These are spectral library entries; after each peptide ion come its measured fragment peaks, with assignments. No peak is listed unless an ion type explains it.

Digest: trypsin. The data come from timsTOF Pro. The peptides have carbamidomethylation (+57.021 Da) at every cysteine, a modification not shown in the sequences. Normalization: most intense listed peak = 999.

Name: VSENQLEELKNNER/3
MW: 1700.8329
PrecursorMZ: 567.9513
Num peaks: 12
515.214 181 y4-NH3+
532.246 553 y4+
628.314 190 y10-NH3++
643.316 209 y5-NH3+
660.342 999 y5+
756.400 188 y6-NH3+
773.424 807 y6+
902.464 327 y7+
1031.513 985 y8+
1144.589 136 y9+
1272.648 140 y10+
1602.774 369 y13+
P(correct): 99%

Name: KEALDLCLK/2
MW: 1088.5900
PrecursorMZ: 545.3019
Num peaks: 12
300.152 664 int. ALD
403.199 290 y3-NH3+
420.224 494 y3+
429.197 350 int. EALD
533.312 657 y4+
536.799 256 prec-NH3++
557.293 722 b5+
648.338 926 y5+
761.411 437 y6+
832.455 999 y7+
943.488 275 b8+
961.498 732 y8+
P(correct): 99%

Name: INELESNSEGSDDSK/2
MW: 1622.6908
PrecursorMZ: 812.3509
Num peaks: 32
228.131 34 b2+
340.155 39 b3-NH3+
357.175 328 b3+
442.265 57 a4+
453.231 36 b4-NH3+
464.200 85 y4+
470.257 128 b4+
486.217 108 int. NELE
551.228 80 y5+
571.306 67 a5+
599.300 149 b5+
608.248 276 y6+
668.323 41 b6-H2O+
686.332 77 b6+
719.282 60 y7-H2O+
737.291 174 y7+
800.376 59 b7+
824.326 261 y8+
887.413 41 b8+
938.368 185 y9+
1007.391 43 y10-H2O+
1008.380 80 y10-NH3+
1016.451 50 b9+
1025.400 525 y10+
1137.428 72 y11-NH3+
1154.443 475 y11+
1267.527 212 y12+
1378.556 46 y13-H2O+
1396.572 221 y13+
1493.595 84 y14-NH3+
1510.615 123 y14+
1623.698 999 prec+
P(correct): 99%

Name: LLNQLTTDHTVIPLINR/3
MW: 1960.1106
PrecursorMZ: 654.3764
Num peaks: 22
243.107 87 int. NQ
354.139 43 int. TDH
455.189 60 int. TTDH
469.276 49 b4+
531.825 68 y9++
532.322 75 y9++ iso1
612.381 999 y5+
630.855 100 y11-H2O++
639.862 177 y11++
690.384 144 y12++
725.461 309 y6+
824.532 261 y7+
881.471 100 b8-H2O+
924.510 70 y16++
925.580 255 y8+
1062.634 145 y9+
1177.663 87 y10+
1361.752 179 y12-H2O+
1492.840 412 y13+
1603.878 127 y14-NH3+
1620.912 94 y14+
1734.945 617 y15+
P(correct): 99%

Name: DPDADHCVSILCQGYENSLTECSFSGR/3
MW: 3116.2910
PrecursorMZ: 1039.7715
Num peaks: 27
466.240 209 y4+
553.269 441 y5+
713.302 656 y6+
842.347 601 y7+
943.390 999 y8+
947.883 190 y16++
1056.478 522 y9+
1092.443 253 b10-H2O+
1110.450 457 b10+
1143.505 216 y10+
1223.553 266 b11+
1257.544 272 y11+
1383.571 576 b12+
1400.063 281 b24++
1511.625 528 b13+
1549.645 211 y13+
1568.658 509 b14+
1606.681 201 y14+
1734.733 267 y15+
1860.741 758 b16+
1876.738 193 y16-H2O+
2007.859 472 y17+
2061.822 656 b18+
2156.883 229 b19-H2O+
2174.897 459 b19+
2275.962 407 b20+
2404.990 246 b21+
P(correct): 99%